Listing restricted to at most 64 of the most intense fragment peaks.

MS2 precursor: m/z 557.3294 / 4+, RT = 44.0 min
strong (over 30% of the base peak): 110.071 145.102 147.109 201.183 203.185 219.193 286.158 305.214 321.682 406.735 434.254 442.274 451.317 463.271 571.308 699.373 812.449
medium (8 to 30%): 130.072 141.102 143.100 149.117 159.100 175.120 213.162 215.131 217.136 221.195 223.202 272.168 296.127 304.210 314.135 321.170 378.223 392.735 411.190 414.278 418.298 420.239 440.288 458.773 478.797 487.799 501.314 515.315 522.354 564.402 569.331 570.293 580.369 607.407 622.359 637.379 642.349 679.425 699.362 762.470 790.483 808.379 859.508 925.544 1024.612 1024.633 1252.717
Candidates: {"[+304.2054]-HEQILVLDPPTDLK[+304.2054]": 0.99}
Mods: an iTRAQ 8-plex tag on the N-terminus and an iTRAQ 8-plex tag on K14
Molecular formula: C87[13C]14H168N24[15N]2O29
Backbone bonds with an ion: 10 of 13
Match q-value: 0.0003
Source protein: Vesicle-associated membrane protein-associated protein A (VAPA, Q9P0L0)
Protein's organism: Homo sapiens
Neutral mass: 2225.288 Da
Stretches of unproven order: L7-D8, P9-T11
Annotated peaks: imm(H) 110.071; b2^2 286.158; cleaved tag 305.214; int(PTD) 314.135; b4^2 406.735; a1 414.278; b1 442.274; y1 451.317; b5^2 463.271; y6-18^2 478.797; y6^2 487.799; y2 564.402; b2 571.308; y3 679.425; b3 699.373; y4-18 762.470; b4 812.449; y5-18 859.508; b5 925.544; b6 1024.612; b8 1252.717

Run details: organism=Homo sapiens. Conditions of this sample: strain: Calu-3; material: cells. Protease: trypsin. Source instrument: TripleTOF 5600.